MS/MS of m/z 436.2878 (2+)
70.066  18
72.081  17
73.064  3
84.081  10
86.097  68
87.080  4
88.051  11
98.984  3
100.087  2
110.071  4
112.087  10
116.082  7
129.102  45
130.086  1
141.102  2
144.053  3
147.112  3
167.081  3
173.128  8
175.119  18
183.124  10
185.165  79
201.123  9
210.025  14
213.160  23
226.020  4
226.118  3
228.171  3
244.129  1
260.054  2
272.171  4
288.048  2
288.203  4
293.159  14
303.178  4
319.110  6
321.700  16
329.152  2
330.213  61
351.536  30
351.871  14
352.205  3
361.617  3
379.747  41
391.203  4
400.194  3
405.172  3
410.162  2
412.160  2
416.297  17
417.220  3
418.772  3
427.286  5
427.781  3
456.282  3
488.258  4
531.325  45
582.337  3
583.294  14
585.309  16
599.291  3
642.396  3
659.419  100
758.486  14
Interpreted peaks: 175.119 is y1 +R, 288.203 is y2 +I, 416.297 is y3 +K, 531.325 is y4 +D, 659.419 is y5 +K, 330.213 is y5++, 758.486 is y6 +V, 379.747 is y6++, 213.160 is b2 +LV, 456.282 is b4 +KD, 642.396 is y5-NH3, 321.700 is y5-NH3++, 185.165 is a2, 427.286 is p-H2O++, 228.171 is int. VK, 244.129 is int. KD, 72.081 is immonium V, 84.081 is immonium K-NH3, 86.097 is immonium L/I, 112.087 is immonium R-NH3
Peptide: LVKDKIR
Estimated confidence: 0.99
Molecular formula: C39H74N12O10
Calculated mass: 870.5651 Da
Precursor mass error: -4.6 ppm
Precursor neutral mass: 870.561 Da
Order not shown by the fragments: none

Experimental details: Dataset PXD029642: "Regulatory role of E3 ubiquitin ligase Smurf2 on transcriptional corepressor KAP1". The sample originates from Homo sapiens. Experimental condition: strain: HEK293T; material: cells; genotype: FLAG-KAP1 overexpression. Enzymatic digestion was performed using trypsin. Measured on Q Exactive (HCD).